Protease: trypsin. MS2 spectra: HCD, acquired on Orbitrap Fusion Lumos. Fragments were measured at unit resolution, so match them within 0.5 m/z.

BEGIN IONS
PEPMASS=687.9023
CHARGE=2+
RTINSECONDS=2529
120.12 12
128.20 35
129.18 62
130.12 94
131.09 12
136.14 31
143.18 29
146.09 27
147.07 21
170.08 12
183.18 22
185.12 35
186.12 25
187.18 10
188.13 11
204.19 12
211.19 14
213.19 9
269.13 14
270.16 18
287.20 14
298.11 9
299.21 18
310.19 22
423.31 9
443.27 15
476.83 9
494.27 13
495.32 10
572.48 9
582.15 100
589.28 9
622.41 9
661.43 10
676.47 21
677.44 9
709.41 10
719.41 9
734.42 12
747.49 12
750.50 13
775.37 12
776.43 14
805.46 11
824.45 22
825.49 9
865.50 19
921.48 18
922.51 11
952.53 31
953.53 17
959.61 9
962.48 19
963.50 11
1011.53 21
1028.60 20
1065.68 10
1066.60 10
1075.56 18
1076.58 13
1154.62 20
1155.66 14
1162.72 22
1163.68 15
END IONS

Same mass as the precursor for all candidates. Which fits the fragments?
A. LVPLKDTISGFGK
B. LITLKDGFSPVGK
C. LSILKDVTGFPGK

It is A, LVPLKDTISGFGK. How many b and y ions match? 13 for A, 2 for B and 2 for C.

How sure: 0.99
Peak identities:
mz,ion
204.19,y2
495.32,y5
709.41,y7
824.45,y8
952.53,y9
476.83,y9++
1065.68,y10
1162.72,y11
582.15,y11++
213.19,b2
310.19,b3
423.31,b4
129.18,y1-H2O
130.12,y1-NH3
750.50,b7-NH3
1154.62,b11-NH3
185.12,a2
120.12,F immonium
825.49,y8 isotope
953.53,y9 isotope
1155.66,b11-NH3 isotope
1163.68,y11 isotope